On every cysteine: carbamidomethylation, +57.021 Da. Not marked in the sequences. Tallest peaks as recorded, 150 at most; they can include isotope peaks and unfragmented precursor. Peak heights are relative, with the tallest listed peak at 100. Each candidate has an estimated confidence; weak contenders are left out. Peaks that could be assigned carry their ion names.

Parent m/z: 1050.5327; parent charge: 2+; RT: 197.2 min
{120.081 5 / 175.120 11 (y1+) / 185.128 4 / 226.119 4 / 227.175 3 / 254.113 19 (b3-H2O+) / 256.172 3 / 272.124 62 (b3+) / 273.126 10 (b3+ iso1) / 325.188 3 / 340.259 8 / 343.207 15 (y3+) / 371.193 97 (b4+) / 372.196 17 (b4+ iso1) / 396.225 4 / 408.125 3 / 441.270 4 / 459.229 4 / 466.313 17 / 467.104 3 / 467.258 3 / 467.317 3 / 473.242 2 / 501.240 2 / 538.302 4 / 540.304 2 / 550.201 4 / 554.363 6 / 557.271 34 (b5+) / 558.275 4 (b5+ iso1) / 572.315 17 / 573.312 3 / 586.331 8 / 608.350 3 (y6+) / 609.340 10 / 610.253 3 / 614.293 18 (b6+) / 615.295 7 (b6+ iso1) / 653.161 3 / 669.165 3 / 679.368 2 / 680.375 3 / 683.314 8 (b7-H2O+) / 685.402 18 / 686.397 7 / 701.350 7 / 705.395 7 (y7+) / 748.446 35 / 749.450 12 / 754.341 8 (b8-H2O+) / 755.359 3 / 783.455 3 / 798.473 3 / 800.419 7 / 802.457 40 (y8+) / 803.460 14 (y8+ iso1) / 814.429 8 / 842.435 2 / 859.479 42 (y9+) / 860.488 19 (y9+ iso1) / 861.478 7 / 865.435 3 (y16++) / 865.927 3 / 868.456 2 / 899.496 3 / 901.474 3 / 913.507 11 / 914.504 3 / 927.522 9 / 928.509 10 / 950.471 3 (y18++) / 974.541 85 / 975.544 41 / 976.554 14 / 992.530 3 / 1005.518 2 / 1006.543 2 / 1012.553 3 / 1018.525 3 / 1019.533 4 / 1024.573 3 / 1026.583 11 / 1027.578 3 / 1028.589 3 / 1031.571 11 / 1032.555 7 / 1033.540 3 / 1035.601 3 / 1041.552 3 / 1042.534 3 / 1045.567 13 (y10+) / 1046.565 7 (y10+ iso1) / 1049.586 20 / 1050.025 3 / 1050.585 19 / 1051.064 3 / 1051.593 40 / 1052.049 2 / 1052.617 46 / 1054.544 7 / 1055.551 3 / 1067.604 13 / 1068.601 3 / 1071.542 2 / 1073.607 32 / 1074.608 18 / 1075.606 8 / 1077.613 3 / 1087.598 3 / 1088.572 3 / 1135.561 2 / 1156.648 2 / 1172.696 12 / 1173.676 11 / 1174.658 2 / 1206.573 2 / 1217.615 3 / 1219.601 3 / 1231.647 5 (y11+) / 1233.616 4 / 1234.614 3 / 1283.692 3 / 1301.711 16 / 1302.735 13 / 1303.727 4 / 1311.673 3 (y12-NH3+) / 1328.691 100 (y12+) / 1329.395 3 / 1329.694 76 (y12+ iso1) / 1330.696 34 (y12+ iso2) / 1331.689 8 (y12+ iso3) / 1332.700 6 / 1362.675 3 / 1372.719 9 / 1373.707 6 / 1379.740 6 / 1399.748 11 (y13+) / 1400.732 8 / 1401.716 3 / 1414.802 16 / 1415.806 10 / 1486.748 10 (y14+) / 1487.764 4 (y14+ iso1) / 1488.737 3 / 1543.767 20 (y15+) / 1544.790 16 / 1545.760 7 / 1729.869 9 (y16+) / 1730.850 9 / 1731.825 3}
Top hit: (ac)-ASAVWGSAPWWGPPPPAPAR (very high)
Mods: acetylation on the N-terminus; Molecular formula: C101H138N26O24; Error: +6.2 ppm; Intensity explained: 44%; Bonds covered: 15 of 19; Species: Homo sapiens

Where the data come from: Source species: Homo sapiens. Conditions of this sample: material: prostate tissue, FFPE radical prostatectomy; extract: whole cell protein extract, FASP digest; method: super-SILAC spike-in, SAX fractionation, Q Exactive. Digestion enzyme: trypsin. These are HCD spectra.